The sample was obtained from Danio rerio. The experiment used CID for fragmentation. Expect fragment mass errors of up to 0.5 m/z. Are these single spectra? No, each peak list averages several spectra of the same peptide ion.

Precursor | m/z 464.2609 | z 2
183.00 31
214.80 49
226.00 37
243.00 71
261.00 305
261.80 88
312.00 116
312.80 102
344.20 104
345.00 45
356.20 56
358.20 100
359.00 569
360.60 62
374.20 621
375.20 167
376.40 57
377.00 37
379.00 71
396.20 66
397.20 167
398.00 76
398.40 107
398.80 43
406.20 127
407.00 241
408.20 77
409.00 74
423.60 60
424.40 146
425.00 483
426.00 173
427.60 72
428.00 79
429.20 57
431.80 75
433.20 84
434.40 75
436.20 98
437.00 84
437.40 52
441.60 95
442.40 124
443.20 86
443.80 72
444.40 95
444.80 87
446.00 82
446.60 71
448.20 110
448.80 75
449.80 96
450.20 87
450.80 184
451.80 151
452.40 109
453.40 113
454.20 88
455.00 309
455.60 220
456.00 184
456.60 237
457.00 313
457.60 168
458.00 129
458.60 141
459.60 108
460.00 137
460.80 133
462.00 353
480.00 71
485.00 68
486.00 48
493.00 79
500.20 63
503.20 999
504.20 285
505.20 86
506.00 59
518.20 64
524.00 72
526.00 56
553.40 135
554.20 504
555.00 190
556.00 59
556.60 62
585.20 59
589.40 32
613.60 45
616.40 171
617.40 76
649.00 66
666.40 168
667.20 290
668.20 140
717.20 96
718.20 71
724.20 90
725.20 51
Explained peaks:
| m/z | ion |
|---|---|
| 261.00 | y3 |
| 374.20 | y4 |
| 503.20 | y5 |
| 616.40 | y6 |
| 717.20 | y7 |
| 359.00 | y7^2+ |
| 312.00 | b3 |
| 425.00 | b4 |
| 554.20 | b5 |
| 667.20 | b6 |
| 724.20 | b7 |
| 183.00 | a2 |
| 455.00 | prec-18^2+ |
| 375.20 | y4 isotope |
| 426.00 | b4 isotope |
| 504.20 | y5 isotope |
| 617.40 | y6 isotope |
| 668.20 | b6 isotope |
| 725.20 | b7 isotope |
ID: Q[Gln->pyro-Glu]VTLELGGK
Probability: 99%
Alternatives: none
PTMs: cyclisation to pyroglutamate on Q1
Calculated monoisotopic mass: 926.5073 Da
Source protein: 4-trimethylaminobutyraldehyde dehydrogenase A (aldh9a1a, Q7ZVB2)
Location: 264-272
Protein's organism: Danio rerio
Residues the ladder does not order: Q1-V2, G8-K9